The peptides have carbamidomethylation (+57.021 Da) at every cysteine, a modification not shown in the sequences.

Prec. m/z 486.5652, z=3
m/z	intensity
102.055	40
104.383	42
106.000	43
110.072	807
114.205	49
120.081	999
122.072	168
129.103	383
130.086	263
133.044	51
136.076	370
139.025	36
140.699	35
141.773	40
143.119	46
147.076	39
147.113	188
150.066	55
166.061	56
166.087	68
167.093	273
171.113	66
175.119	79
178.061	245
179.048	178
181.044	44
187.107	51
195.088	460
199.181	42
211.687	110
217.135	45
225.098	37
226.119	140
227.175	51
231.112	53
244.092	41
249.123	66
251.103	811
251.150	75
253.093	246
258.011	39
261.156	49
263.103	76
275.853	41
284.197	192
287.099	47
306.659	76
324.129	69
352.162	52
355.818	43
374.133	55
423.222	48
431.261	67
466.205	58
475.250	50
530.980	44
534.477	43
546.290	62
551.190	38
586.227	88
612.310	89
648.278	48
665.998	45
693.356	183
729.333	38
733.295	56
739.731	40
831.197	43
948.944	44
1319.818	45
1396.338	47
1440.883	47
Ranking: {"GHEFDFIHDVNK": "99%"}
Mass error: +0.2 ppm
Cleavages seen: 8 of 11
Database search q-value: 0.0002
Organism: Homo sapiens
Fragment annotation: y1 (147.113), y2 (261.156), y4 (475.250), y5 (612.310), y5^2 (306.659), b2 (195.088), b3 (324.129), b5 (586.227), b6 (733.295), y1-H2O (129.103), y1-NH3 (130.086), a2 (167.093), internal HDV (352.162), internal HDVN (466.205), imm(E) (102.055), imm(H) (110.072), imm(F) (120.081)

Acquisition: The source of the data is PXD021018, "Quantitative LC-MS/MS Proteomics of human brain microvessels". The analysed material came from Homo sapiens. Label-free quantitative proteomics of microvessels isolated from human brain samples to measure drug-metabolizing enzymes, transporters and other proteins for use in physiologically based pharmacokinetic models. The samples are individual donor brains. Experimental condition: material: brain microvessels; extract: tryptic peptides (FASP). Proteins were digested with trypsin. The spectra come from Q Exactive HF, and fragmentation was by HCD.